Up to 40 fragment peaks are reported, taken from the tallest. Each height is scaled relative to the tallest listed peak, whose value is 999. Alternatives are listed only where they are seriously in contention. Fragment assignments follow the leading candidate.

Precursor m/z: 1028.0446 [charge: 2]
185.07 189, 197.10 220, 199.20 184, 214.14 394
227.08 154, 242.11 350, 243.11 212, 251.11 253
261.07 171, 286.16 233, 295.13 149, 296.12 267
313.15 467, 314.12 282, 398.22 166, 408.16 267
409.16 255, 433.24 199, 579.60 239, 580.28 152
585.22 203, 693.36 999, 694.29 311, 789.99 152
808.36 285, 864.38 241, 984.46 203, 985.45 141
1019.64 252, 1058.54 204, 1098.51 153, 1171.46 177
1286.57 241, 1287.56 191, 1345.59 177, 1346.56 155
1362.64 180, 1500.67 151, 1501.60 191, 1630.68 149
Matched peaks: a2 (214.14), b2 (242.11), y2 (286.16), b3-H2O (295.13), b3-NH3 (296.12), b3 (313.15), a4 (398.22), b4-H2O (408.16), y3 (433.24), y5 (693.36), y5 isotope (694.29), y6 (808.36), y8 (1058.54), y9 (1171.46), y10 (1286.57), y10 isotope (1287.56), b12 (1362.64), y12 (1500.67)
Proposed peptides:
* QLALETIDINK(+8)DPYFMK(+8) | 99%
Mods: a heavy SILAC label on K11 and a heavy SILAC label on K17
Precursor error: +0.8 ppm
Intensity explained: 55%
Observed mass: 2054.075 Da
Order not fixed by the main ion series: Q1-L2, L4-E5, T6-I7, N10-K11, P13-Y14, M16-K17

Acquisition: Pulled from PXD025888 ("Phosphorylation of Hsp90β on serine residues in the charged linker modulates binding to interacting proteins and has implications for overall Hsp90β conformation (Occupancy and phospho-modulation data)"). Source species: Homo sapiens. Spectrometer: Orbitrap Fusion. Fragments were measured at unit resolution, so match them within 0.5 m/z.